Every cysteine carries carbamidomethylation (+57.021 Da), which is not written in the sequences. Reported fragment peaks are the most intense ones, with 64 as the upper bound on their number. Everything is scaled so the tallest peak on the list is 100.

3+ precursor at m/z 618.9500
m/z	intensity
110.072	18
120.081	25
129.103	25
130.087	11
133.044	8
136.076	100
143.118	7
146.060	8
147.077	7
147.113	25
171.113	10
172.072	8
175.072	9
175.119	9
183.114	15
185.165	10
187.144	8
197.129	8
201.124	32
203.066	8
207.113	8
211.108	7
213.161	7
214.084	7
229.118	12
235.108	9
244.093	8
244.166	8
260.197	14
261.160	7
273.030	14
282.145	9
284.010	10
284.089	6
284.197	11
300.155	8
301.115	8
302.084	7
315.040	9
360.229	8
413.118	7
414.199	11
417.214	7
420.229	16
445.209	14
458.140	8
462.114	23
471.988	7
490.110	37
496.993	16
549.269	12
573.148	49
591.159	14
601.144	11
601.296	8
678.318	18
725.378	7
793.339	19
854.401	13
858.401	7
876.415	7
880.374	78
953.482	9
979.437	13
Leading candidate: EVAYLGNEVSDEECLK (high)
Elemental formula: C78H123N19O31S; Share of listed intensity explained: 57%; Cleavages seen: 10 of 15; Protein's organism: Homo sapiens; Order not fixed by the main ion series: E1-V2, Y4-E8
Matched peaks: 129.10 -> y1-H2O, 130.09 -> y1-NH3, 133.04 -> immonium C(cam), 136.08 -> immonium Y, 143.12 -> int(VA-CO), 147.11 -> y1, 171.11 -> int(VA), 172.07 -> int(GN), 175.07 -> int(SD-CO), 201.12 -> a2, 203.07 -> int(SD), 207.11 -> int(AY-CO), 211.11 -> b2-H2O, 229.12 -> b2, 235.11 -> int(AY), 244.09 -> int(NE), 260.20 -> y2, 282.15 -> b3-H2O, 300.16 -> b3, 301.12 -> int(GNE), 414.20 -> int(LGNE), 420.23 -> y3, 445.21 -> b4-H2O, 549.27 -> y4, 678.32 -> y5, 793.34 -> y6, 854.40 -> y15-H2O++, 858.40 -> b8-H2O, 876.42 -> b8, 880.37 -> y7, 979.44 -> y8

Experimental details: Species sampled: Homo sapiens. The peptides result from digestion with trypsin. The data were collected using HCD fragmentation.